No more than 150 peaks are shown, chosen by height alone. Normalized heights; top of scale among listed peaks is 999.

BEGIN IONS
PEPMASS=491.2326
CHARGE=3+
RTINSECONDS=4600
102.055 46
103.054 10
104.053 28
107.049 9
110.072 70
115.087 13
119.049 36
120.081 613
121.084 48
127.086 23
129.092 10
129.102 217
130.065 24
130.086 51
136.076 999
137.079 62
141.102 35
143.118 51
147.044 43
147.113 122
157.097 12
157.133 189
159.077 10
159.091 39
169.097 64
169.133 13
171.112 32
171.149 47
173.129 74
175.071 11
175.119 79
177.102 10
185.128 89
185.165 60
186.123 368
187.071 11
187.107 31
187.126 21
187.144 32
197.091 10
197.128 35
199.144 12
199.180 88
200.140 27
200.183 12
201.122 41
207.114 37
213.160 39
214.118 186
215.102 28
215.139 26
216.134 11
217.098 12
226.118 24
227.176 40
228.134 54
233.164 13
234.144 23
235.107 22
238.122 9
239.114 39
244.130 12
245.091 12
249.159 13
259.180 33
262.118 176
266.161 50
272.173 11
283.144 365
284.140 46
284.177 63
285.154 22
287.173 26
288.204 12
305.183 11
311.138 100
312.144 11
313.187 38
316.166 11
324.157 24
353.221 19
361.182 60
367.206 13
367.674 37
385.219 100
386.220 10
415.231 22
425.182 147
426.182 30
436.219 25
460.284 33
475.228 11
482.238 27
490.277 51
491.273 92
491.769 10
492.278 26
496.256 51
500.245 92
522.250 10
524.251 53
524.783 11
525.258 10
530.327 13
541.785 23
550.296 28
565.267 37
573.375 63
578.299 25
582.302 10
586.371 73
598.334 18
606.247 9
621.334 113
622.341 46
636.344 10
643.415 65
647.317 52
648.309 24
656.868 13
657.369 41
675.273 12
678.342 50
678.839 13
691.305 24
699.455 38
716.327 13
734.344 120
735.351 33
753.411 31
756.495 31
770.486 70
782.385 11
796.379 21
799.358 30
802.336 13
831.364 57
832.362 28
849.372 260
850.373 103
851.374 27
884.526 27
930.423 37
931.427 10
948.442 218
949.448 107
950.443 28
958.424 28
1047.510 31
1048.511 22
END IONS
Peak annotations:
  147.11 y1 +K
  385.22 y3 +TH
  500.25 y4 +D
  647.32 y5 +F
  324.16 y5++
  734.34 y6 +S
  367.67 y6++
  849.37 y7 +D
  948.44 y8 +V
  1047.51 y9 +V
  311.14 b2 +YF
  425.18 b3 +N
  524.25 b4 +V
  129.10 y1-H2O
  130.09 y1-NH3
  266.16 y2-H2O
  367.21 y3-H2O
  482.24 y4-H2O
  716.33 y6-H2O
  831.36 y7-H2O
  930.42 y8-H2O
  283.14 a2
  496.26 a4
  171.15 int. VV-CO
  186.12 int. NV-CO
  187.11 int. VD-CO
  199.14 int. VV
  207.11 int. SF-CO
  214.12 int. NV
  215.10 int. VD
  217.10 int. SF-H2O
  235.11 int. SF
  239.11 int. TH
  262.12 int. FN
  313.19 int. NVV
  110.07 immonium H
  120.08 immonium F
  136.08 immonium Y
  121.08 immonium F 13C
  137.08 immonium Y 13C
  187.13 int. NV-CO 13C
  312.14 b2 13C
  386.22 y3 13C
  426.18 b3 13C
  525.26 b4 13C
  735.35 y6 13C
  832.36 y7-H2O 13C
  850.37 y7 13C
  851.37 y7 13C2
  931.43 y8-H2O 13C
  949.45 y8 13C
  950.44 y8 13C2
  1048.51 y9 13C
Call: YFNVVDSFDTHK 0.99
Modified residues: none
Monoisotopic mass: 1470.6779 Da
Backbone bonds with an ion: 9 of 11
Neutral mass: 1470.676 Da

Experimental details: Digestion of the proteins employed trypsin.